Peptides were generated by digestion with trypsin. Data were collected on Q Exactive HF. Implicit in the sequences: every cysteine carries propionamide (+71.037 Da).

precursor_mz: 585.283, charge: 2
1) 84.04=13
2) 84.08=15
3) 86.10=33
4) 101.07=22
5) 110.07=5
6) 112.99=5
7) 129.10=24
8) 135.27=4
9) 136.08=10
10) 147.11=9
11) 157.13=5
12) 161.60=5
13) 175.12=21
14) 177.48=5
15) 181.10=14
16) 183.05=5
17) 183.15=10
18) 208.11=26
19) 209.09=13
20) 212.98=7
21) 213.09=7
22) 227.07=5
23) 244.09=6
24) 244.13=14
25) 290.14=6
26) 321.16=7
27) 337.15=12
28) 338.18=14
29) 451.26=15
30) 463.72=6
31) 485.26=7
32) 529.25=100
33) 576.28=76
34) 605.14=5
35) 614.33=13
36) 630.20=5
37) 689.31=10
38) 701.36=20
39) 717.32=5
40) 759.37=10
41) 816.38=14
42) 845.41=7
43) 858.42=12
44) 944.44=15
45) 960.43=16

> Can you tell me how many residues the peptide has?
Residues: 9.

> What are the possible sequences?
QPQDSYLYR
Reliability: 99%

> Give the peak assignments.
| m/z | ion |
|---|---|
| 576.28 | parent-H2O++ |
| 86.10 | immonium L/I |
| 208.11 | b2-H2O |
| 101.07 | a1 |
| 175.12 | y1 |
| 701.36 | y5 |
| 944.44 | y7 |
| 451.26 | y3 |
| 338.18 | y2 |
| 816.38 | y6 |
| 209.09 | b2-NH3 |
| 84.04 | immonium Q-NH3 |
| 614.33 | y4 |
| 337.15 | b3-NH3 |
| 136.08 | immonium Y |
| 321.16 | y2-NH3 |
| 463.72 | y7-H2O++ |
| 244.09 | int. QD |

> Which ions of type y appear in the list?
y1, y2, y3, y4, y5, y6 and y7.

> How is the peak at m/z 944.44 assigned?
The peak at m/z 944.44 is the ion y7, which here means the last 7 residues (QDSYLYR), charge 1+.